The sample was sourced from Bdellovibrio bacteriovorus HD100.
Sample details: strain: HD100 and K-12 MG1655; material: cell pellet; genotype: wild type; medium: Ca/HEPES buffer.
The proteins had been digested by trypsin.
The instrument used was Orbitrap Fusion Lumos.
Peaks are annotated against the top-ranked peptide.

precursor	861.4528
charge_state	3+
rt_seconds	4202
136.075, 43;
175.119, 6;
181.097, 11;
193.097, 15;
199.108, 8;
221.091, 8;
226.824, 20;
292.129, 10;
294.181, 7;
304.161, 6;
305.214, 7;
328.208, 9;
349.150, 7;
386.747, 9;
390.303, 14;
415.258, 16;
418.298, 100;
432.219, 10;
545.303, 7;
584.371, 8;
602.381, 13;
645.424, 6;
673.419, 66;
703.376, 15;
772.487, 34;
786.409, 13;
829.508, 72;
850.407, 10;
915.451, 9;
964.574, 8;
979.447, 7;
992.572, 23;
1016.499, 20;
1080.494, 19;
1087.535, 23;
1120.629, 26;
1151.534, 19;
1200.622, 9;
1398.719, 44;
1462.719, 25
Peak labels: 175.119 = y1+, 304.161 = y2+, 432.219 = y3+, 545.303 = y4+, 703.376 = y6+, 850.407 = y7+, 979.447 = y8+, 1080.494 = y9+, 1151.534 = y10+, 1462.719 = y13+, 418.298 = b1+, 602.381 = b3+, 673.419 = b4+, 772.487 = b5+, 829.508 = b6+, 992.572 = b7+, 1120.629 = b8+, 786.409 = y7-CH4SO+, 915.451 = y8-CH4SO+, 1016.499 = y9-CH4SO+, 1087.535 = y10-CH4SO+, 1200.622 = y11-CH4SO+, 1398.719 = y13-CH4SO+, 584.371 = b3-H2O+, 390.303 = a1+, 645.424 = a4+, 964.574 = a7+, 181.097 = int PT-H2O, 193.097 = int GY-CO, 199.108 = int PT, 221.091 = int GY, 292.129 = int YQ, 349.150 = int GYQ, 136.075 = imm(Y), 305.214 = tag ion
Proposed sequence: [TMTpro]-IPSAVGYQPTLATEM[Oxidation]GTLQER [0.99]
Modified residues: a TMTpro tag on the N-terminus and oxidation on M15 | Precursor error: -0.6 ppm | Share of listed intensity explained: 92% | From protein: ATP synthase subunit beta (atpD, Q6MGM7) | Protein positions: 268-288 | Neutral mass: 2581.337 Da